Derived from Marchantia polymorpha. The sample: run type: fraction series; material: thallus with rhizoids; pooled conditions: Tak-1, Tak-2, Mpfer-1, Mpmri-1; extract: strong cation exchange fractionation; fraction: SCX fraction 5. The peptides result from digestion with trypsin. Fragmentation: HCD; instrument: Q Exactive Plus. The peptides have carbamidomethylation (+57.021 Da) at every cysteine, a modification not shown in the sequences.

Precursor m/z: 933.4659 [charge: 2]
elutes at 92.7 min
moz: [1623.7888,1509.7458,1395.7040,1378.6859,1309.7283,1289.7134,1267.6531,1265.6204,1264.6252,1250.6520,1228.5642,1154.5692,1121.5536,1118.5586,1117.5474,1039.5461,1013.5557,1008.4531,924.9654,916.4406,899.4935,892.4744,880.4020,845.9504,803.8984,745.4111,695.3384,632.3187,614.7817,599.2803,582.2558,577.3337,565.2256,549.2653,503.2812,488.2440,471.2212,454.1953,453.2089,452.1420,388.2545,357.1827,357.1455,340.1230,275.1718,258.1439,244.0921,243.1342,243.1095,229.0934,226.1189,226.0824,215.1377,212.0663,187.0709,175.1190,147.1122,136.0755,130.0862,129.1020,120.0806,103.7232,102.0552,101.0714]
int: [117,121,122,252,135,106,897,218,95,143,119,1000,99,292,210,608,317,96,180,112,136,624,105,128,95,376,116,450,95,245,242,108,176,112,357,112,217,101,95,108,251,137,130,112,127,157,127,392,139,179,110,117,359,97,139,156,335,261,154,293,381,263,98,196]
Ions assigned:
101.0714  Q immonium
102.0552  E immonium
120.0806  F immonium
129.1020  y1-H2O
130.0862  y1-NH3
147.1122  y1
215.1377  a2
226.0824  EN-H2O internal
229.0934  NN internal
243.1095  NQ internal
243.1342  b2
244.0921  EN internal
258.1439  y2-NH3
275.1718  y2
357.1827  b3
388.2545  y3
453.2089  b4-H2O
454.1953  b4-NH3
471.2212  b4
503.2812  y4
582.2558  b5-NH3
599.2803  b5
632.3187  y5
695.3384  b6-NH3
745.4111  y6
803.8984  y13-NH3++
892.4744  y7
924.9654  parent-NH3++
1039.5461  y8
1154.5692  y9
1250.6520  y10-NH3
1267.6531  y10
1378.6859  y11-NH3
1395.7040  y11
1509.7458  y12
1623.7888  y13
Rank 1: LENNQLDFFIEDLQK
Assignment confidence: 0.99
Precursor mass error: -1.8 ppm
Matched intensity: 70%
Bond coverage: 13 of 14
Measured neutral mass: 1864.917 Da